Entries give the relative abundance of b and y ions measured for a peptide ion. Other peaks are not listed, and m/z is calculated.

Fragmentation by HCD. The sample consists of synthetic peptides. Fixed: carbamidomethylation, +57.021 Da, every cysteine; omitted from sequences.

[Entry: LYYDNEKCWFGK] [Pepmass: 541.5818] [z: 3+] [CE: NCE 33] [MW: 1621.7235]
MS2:
• 147.113 → 169 (y1),
• 204.134 → 482 (y2),
• 277.155 → 155 (b2),
• 351.203 → 295 (y3),
• 413.207 → 24 (y6^2),
• 534.750 → 286 (y8^2),
• 537.282 → 144 (y4),
• 592.264 → 365 (y9^2),
• 673.795 → 999 (y10^2),
• 697.313 → 289 (y5),
• 755.327 → 495 (y11^2),
• 825.408 → 202 (y6),
• 954.450 → 99 (y7),
• 1068.493 → 121 (y8),
• 1183.520 → 221 (y9)

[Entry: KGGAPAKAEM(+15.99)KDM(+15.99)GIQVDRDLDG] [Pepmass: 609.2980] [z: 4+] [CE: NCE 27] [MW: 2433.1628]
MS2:
• 186.124 → 29 (b2),
• 191.066 → 329 (y2),
• 305.687 → 33 (b7^2),
• 314.182 → 77 (b4),
• 341.206 → 74 (b8^2),
• 395.190 → 50 (y7^2),
• 405.727 → 100 (b9^2),
• 449.885 → 58 (b13^3),
• 459.220 → 167 (y8^2),
• 468.892 → 74 (b14^3),
• 479.245 → 91 (b10^2),
• 482.272 → 218 (b6),
• 506.587 → 780 (b15^3),
• 515.762 → 53 (y9^2),
• 544.273 → 55 (y10^2),
• 549.273 → 487 (b16^3),
• 575.278 → 124 (y5),
• 582.296 → 233 (b17^3),
• 610.367 → 119 (b7),
• 620.638 → 88 (b18^3),
• 651.640 → 60 (y17^3),
• 674.323 → 80 (b13^2),
• 690.305 → 433 (y6),
• 702.834 → 150 (b14^2),
• 707.670 → 139 (y19^3),
• 711.014 → 115 (b20^3),
• 731.349 → 40 (y20^3),
• 739.351 → 104 (y13^2),
• 748.709 → 430 (b21^3),
• 750.356 → 190 (y21^3),
• 759.376 → 312 (b15^2),
• 769.363 → 999 (y22^3),
• 787.051 → 177 (b22^3),
• 789.374 → 841 (y7),
• 812.869 → 72 (y14^2),
• 823.405 → 63 (b16^2),
• 877.390 → 67 (y15^2),
• 912.909 → 167 (y16^2),
• 917.432 → 928 (y8)

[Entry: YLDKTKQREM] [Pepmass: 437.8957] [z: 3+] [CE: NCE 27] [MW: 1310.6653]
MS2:
• 150.058 → 10 (y1),
• 277.155 → 55 (b2),
• 392.182 → 12 (b3),
• 396.705 → 19 (y6^2),
• 435.202 → 24 (y3),
• 460.753 → 184 (y7^2),
• 518.266 → 999 (y8^2),
• 563.261 → 106 (y4),
• 574.808 → 997 (y9^2),
• 691.356 → 64 (y5),
• 792.403 → 117 (y6)

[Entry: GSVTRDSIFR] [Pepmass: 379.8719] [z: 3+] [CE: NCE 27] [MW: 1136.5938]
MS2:
• 145.061 → 77 (b2),
• 175.119 → 92 (y1),
• 244.129 → 6 (b3),
• 322.187 → 107 (y2),
• 397.219 → 56 (y6^2),
• 435.271 → 24 (y3),
• 447.743 → 999 (y7^2),
• 497.277 → 828 (y8^2),
• 522.303 → 44 (y4),
• 540.793 → 34 (y9^2),
• 637.330 → 44 (y5),
• 703.337 → 16 (b7)

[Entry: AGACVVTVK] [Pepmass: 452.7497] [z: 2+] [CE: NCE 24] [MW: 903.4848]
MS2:
• 129.066 → 425 (b2),
• 147.113 → 214 (y1),
• 200.103 → 251 (b3),
• 246.181 → 84 (y2),
• 347.229 → 360 (y3),
• 353.202 → 444 (y6^2),
• 360.134 → 123 (b4),
• 388.720 → 522 (y7^2),
• 417.231 → 242 (y8^2),
• 446.297 → 407 (y4),
• 459.202 → 101 (b5),
• 545.366 → 619 (y5),
• 558.270 → 55 (b6),
• 659.318 → 20 (b7),
• 705.396 → 999 (y6),
• 758.387 → 16 (b8),
• 776.433 → 380 (y7),
• 833.455 → 408 (y8)

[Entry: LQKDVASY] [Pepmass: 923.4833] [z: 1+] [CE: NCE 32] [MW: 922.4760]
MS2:
• 182.081 → 25 (y1),
• 242.150 → 770 (b2),
• 269.113 → 66 (y2),
• 370.245 → 135 (b3),
• 485.272 → 999 (b4),
• 584.340 → 667 (b5),
• 655.377 → 446 (b6),
• 682.341 → 616 (y6),
• 742.409 → 161 (b7),
• 810.399 → 40 (y7)

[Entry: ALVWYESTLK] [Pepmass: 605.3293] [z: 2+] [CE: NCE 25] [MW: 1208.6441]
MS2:
• 147.113 → 18 (y1),
• 185.128 → 498 (b2),
• 260.197 → 10 (y2),
• 284.197 → 273 (b3),
• 361.245 → 16 (y3),
• 448.277 → 56 (y4),
• 463.735 → 76 (y7^2),
• 470.276 → 77 (b4),
• 513.269 → 270 (y8^2),
• 569.811 → 14 (y9^2),
• 577.319 → 113 (y5),
• 633.340 → 14 (b5),
• 740.383 → 563 (y6),
• 762.382 → 12 (b6),
• 849.414 → 3 (b7),
• 926.462 → 999 (y7),
• 1025.530 → 439 (y8),
• 1138.614 → 5 (y9)

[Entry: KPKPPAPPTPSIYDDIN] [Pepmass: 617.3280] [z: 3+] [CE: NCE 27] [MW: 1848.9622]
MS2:
• 133.061 → 418 (y1),
• 226.155 → 60 (b2),
• 246.145 → 39 (y2),
• 354.250 → 25 (b3),
• 358.726 → 12 (b7^2),
• 361.172 → 3 (y3),
• 407.253 → 5 (b8^2),
• 457.777 → 30 (b9^2),
• 506.303 → 3 (b10^2),
• 549.819 → 49 (b11^2),
• 606.361 → 315 (b12^2),
• 619.393 → 48 (b6),
• 639.262 → 4 (y5),
• 687.893 → 109 (b13^2),
• 716.445 → 4 (b7),
• 745.406 → 97 (b14^2),
• 802.920 → 999 (b15^2),
• 859.462 → 485 (b16^2),
• 914.546 → 37 (b9),
• 936.431 → 6 (y8),
• 1098.631 → 8 (b11),
• 1211.715 → 9 (b12),
• 1604.832 → 7 (b15)

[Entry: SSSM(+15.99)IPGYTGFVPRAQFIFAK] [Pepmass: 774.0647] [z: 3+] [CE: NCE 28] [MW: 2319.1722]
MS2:
• 147.113 → 27 (y1),
• 175.071 → 4 (b2),
• 183.113 → 16 (y3^2),
• 218.150 → 31 (y2),
• 262.103 → 7 (b3),
• 365.218 → 40 (y3),
• 409.139 → 38 (b4),
• 478.302 → 5 (y4),
• 522.223 → 70 (b5),
• 539.314 → 22 (y9^2),
• 588.848 → 12 (y10^2),
• 619.276 → 4 (b6),
• 690.893 → 33 (y12^2),
• 741.417 → 71 (y13^2),
• 822.948 → 28 (y14^2),
• 851.459 → 65 (y15^2),
• 899.986 → 999 (y16^2),
• 1077.620 → 20 (y9),
• 1176.689 → 6 (y10),
• 1380.779 → 6 (y12)

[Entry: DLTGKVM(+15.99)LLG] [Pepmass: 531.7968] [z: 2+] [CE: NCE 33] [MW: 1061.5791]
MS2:
• 189.123 → 705 (y2),
• 229.118 → 882 (b2),
• 258.145 → 58 (b5^2),
• 302.207 → 50 (y3),
• 330.166 → 553 (b3),
• 381.197 → 416 (b7^2),
• 387.187 → 51 (b4),
• 437.739 → 96 (b8^2),
• 449.243 → 106 (y4),
• 494.281 → 73 (b9^2),
• 614.351 → 205 (b6),
• 733.428 → 277 (y7),
• 761.386 → 702 (b7),
• 834.475 → 424 (y8),
• 874.470 → 999 (b8)

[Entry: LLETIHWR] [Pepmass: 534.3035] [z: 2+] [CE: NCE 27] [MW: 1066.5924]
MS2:
• 175.119 → 96 (y1),
• 227.175 → 423 (b2),
• 356.218 → 76 (b3),
• 356.698 → 61 (y5^2),
• 361.198 → 166 (y2),
• 421.219 → 312 (y6^2),
• 457.266 → 62 (b4),
• 477.761 → 402 (y7^2),
• 498.257 → 292 (y3),
• 570.350 → 12 (b5),
• 611.341 → 154 (y4),
• 707.409 → 47 (b6),
• 712.389 → 406 (y5),
• 841.432 → 999 (y6),
• 893.488 → 21 (b7),
• 954.516 → 113 (y7)

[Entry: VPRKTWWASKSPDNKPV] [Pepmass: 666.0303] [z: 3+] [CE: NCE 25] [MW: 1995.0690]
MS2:
• 215.139 → 954 (y2),
• 343.234 → 45 (y3),
• 457.277 → 91 (y4),
• 477.769 → 48 (b7^2),
• 486.261 → 41 (y9^2),
• 513.288 → 70 (b8^2),
• 556.804 → 39 (b9^2),
• 620.851 → 231 (b10^2),
• 664.367 → 176 (b11^2),
• 669.357 → 81 (y6),
• 756.389 → 119 (y7),
• 770.407 → 244 (b13^2),
• 827.428 → 63 (b14^2),
• 891.476 → 999 (b15^2),
• 971.516 → 74 (y9),
• 1112.600 → 48 (b9)

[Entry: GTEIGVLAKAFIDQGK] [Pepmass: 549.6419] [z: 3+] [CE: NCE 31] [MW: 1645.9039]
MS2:
• 147.113 → 54 (y1),
• 159.076 → 258 (b2),
• 204.134 → 136 (y2),
• 288.119 → 190 (b3),
• 332.193 → 233 (y3),
• 401.203 → 16 (b4),
• 447.220 → 184 (y4),
• 453.756 → 112 (y8^2),
• 489.274 → 165 (y9^2),
• 544.311 → 16 (b11^2),
• 545.816 → 435 (y10^2),
• 560.304 → 183 (y5),
• 595.351 → 131 (y11^2),
• 623.861 → 999 (y12^2),
• 680.403 → 476 (y13^2),
• 707.372 → 271 (y6),
• 744.925 → 398 (y14^2),
• 778.409 → 546 (y7),
• 906.504 → 281 (y8),
• 977.541 → 303 (y9),
• 1090.625 → 149 (y10),
• 1246.715 → 42 (y12)

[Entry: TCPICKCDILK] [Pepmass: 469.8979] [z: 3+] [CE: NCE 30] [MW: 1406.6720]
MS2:
• 147.113 → 413 (y1),
• 187.144 → 41 (y3^2),
• 260.197 → 124 (y2),
• 262.086 → 241 (b2),
• 373.281 → 54 (y3),
• 468.736 → 128 (y7^2),
• 525.278 → 130 (y8^2),
• 573.804 → 999 (y9^2),
• 648.339 → 124 (y5),
• 653.819 → 93 (y10^2),
• 776.433 → 79 (y6),
• 936.464 → 212 (y7),
• 1049.548 → 39 (y8)